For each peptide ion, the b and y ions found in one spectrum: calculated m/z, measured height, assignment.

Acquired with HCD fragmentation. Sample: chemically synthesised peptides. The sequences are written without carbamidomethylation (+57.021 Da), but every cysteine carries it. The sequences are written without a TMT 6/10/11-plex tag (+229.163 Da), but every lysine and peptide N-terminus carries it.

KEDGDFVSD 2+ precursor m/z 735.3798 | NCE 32
134.045 1 y1
221.077 8 y2
444.763 2 b4 2+
502.277 100 b5 2+
575.811 56 b6 2+
587.428 1 b1
625.345 38 b7 2+
668.861 12 b8 2+
831.498 2 b3
1003.546 4 b5
1150.615 3 b6

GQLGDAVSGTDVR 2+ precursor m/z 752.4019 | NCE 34
175.119 13 y1
274.187 100 y2
287.192 5 b1
415.250 10 b2
528.334 6 b3
547.283 1 y5
585.356 2 b4
634.315 2 y6
700.383 23 b5
733.384 1 y7
771.420 9 b6
804.421 13 y8
870.488 8 b7
957.520 2 b8
976.469 3 y10
1089.553 2 y11
1230.616 19 b11
1329.685 2 b12

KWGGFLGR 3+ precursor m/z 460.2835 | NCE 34
175.119 46 y1
232.140 6 y2
294.218 39 b1 2+
345.224 6 y3
387.257 15 b2 2+
415.768 15 b3 2+
444.279 39 b4 2+
492.293 3 y4
517.813 100 b5 2+
549.314 10 y5
574.355 49 b6 2+
587.428 2 b1
602.866 59 b7 2+
606.336 23 y6
792.415 24 y7
1034.619 1 b5